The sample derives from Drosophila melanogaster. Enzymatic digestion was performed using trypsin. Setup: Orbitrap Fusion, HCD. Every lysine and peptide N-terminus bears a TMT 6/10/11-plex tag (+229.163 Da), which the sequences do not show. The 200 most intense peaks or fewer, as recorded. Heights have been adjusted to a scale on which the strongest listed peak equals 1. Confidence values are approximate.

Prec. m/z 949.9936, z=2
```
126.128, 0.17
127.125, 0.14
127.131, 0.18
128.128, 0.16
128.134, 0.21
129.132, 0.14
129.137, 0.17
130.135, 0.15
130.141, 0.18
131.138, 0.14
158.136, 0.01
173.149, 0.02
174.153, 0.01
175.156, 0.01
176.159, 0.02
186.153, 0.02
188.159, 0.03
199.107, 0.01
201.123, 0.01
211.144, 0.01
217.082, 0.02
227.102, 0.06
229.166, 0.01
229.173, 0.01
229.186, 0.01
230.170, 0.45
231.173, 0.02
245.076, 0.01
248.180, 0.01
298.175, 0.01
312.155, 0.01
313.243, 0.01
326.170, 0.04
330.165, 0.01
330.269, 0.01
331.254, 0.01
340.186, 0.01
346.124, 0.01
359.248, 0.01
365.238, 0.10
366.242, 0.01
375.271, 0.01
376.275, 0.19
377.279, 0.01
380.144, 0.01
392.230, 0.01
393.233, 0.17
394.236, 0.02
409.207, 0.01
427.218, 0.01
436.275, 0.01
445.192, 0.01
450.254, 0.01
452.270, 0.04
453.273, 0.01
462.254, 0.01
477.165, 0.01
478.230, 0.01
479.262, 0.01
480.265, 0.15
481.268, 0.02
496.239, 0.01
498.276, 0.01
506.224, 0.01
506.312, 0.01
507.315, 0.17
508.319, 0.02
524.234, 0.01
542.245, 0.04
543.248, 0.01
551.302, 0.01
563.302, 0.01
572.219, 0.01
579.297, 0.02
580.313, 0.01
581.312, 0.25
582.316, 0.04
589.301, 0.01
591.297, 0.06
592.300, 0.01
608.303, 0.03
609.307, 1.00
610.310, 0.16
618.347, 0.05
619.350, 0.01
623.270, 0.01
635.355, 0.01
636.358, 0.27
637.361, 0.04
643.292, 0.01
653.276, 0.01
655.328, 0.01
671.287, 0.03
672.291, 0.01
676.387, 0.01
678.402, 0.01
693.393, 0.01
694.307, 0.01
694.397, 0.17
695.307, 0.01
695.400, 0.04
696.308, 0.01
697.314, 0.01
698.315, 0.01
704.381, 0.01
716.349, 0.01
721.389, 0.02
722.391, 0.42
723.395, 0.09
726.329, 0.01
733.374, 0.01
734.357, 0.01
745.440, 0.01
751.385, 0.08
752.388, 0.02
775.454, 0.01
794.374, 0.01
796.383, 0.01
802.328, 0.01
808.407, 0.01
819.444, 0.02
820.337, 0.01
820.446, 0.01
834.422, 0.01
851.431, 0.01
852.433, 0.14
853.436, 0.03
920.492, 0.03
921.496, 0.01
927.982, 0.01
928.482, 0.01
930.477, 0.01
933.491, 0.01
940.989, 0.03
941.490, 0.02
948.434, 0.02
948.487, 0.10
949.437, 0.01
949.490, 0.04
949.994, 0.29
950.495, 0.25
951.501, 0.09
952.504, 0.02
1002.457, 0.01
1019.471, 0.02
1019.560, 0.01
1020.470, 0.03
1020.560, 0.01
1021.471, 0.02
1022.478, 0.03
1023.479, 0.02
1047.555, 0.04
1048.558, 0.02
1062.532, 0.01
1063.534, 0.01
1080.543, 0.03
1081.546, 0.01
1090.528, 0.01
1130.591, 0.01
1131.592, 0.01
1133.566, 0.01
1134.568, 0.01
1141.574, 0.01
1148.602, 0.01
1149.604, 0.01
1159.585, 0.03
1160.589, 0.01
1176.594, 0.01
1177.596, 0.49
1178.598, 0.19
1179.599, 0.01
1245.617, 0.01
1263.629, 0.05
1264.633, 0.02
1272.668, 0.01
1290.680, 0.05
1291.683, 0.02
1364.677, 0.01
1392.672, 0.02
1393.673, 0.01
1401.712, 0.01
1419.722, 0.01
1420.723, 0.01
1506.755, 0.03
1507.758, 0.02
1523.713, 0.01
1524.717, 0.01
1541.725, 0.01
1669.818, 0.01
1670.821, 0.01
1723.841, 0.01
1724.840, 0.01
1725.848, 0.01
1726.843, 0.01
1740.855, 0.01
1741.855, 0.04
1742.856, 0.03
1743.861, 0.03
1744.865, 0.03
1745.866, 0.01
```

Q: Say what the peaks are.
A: 126.128 is tag reporter | 127.125 is tag reporter | 127.131 is tag reporter | 128.128 is tag reporter | 128.134 is tag reporter | 129.132 is tag reporter | 129.137 is tag reporter | 130.135 is tag reporter | 130.141 is tag reporter | 131.138 is tag reporter | 199.107 is int PE-CO | 201.123 is int VT | 211.144 is int IP | 217.082 is int SE | 227.102 is int PE | 230.170 is tag ion | 231.173 is tag ion iso1 | 245.076 is int DE | 312.155 is int SEI-H2O | 326.170 is int PEV | 330.165 is int SEI | 340.186 is int EIP | 346.124 is int TDE | 359.248 is y1-NH3+ | 365.238 is a1+ | 366.242 is a1+ iso1 | 376.275 is y1+ | 377.279 is y1+ iso1 | 393.233 is b1+ | 394.236 is b1+ iso1 | 427.218 is int SEIP | 445.192 is int EVTD | 452.270 is a2+ | 453.273 is a2+ iso1 | 462.254 is b2-H2O+ | 477.165 is int TDEM | 480.265 is b2+ | 481.268 is b2+ iso1 | 507.315 is y2+ | 508.319 is y2+ iso1 | 542.245 is int PEVTD | 543.248 is int PEVTD iso1 | 581.312 is a3+ | 582.316 is a3+ iso1 | 589.301 is y8++ | 591.297 is b3-H2O+ | 592.300 is b3-H2O+ iso1 | 609.307 is b3+ | 610.310 is b3+ iso1 | 618.347 is y3-H2O+ | 619.350 is y3-H2O+ iso1 | 636.358 is y3+ | 637.361 is y3+ iso1 | 671.287 is int PEVTDE | 672.291 is int PEVTDE iso1 | 694.397 is a4+ | 695.400 is a4+ iso1 | 704.381 is b4-H2O+ | 722.391 is b4+ | 723.395 is b4+ iso1 | 733.374 is y4-H2O+ | 734.357 is y4-NH3+ | 751.385 is y4+ | 752.388 is y4+ iso1 | 819.444 is b5+ | 820.446 is b5+ iso1 | 834.422 is y5-H2O+ | 852.433 is y5+ | 853.436 is y5+ iso1 | 930.477 is b6-H2O+ | 933.491 is y6-H2O+ | 940.989 is precursor-H2O++ | 941.490 is precursor-H2O++ iso1 | 949.994 is precursor++ | 950.495 is precursor++ iso1 | 1019.560 is a7+ | 1020.560 is a7+ iso1 | 1047.555 is b7+ | 1048.558 is b7+ iso1 | 1062.532 is y7-H2O+ | 1063.534 is y7-H2O+ iso1 | 1080.543 is y7+ | 1081.546 is y7+ iso1 | 1130.591 is b8-H2O+ | 1131.592 is b8-H2O+ iso1 | 1148.602 is b8+ | 1149.604 is b8+ iso1 | 1159.585 is y8-H2O+ | 1160.589 is y8-H2O+ iso1 | 1177.596 is y8+ | 1178.598 is y8+ iso1 | 1179.599 is y8+ iso2 | 1245.617 is b9-H2O+ | 1263.629 is b9+ | 1264.633 is b9+ iso1 | 1272.668 is y9-H2O+ | 1290.680 is y9+ | 1291.683 is y9+ iso1 | 1364.677 is a10+ | 1392.672 is b10+ | 1393.673 is b10+ iso1 | 1401.712 is y10-H2O+ | 1419.722 is y10+ | 1420.723 is y10+ iso1 | 1506.755 is y11+ | 1507.758 is y11+ iso1 | 1523.713 is b11+ | 1524.717 is b11+ iso1

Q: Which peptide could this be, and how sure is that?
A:
1. YSEIPEVTDEMK [secure]

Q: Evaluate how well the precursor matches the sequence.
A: The error is -1.2 ppm, given a calculated m/z of 949.9947.